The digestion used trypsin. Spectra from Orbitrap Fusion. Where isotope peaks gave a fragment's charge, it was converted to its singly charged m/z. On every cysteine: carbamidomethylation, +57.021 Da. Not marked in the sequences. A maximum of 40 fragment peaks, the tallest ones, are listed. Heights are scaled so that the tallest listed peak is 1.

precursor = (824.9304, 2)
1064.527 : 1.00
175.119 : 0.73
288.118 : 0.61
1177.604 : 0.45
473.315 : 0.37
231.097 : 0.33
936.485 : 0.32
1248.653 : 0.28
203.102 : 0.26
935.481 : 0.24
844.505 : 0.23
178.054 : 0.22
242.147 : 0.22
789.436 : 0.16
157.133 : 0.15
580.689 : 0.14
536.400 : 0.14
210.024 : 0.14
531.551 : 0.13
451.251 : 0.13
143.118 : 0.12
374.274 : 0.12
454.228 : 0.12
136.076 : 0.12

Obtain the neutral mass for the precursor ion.
1647.846 Da, from (m/z − 1.00728) × 2.

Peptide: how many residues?
It has 15 residues.

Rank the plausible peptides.
TEGLAIEFAEDGIKR
P(correct): 99%

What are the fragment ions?
y(9) at 1064.53, y(1) at 175.12, b(3) at 288.12, y(10) at 1177.60, y(4) at 473.32, b(2) at 231.10, y(11) at 1248.65, a(2) at 203.10, y(8) at 935.48, int(GLA) at 242.15, b(5)-18 at 454.23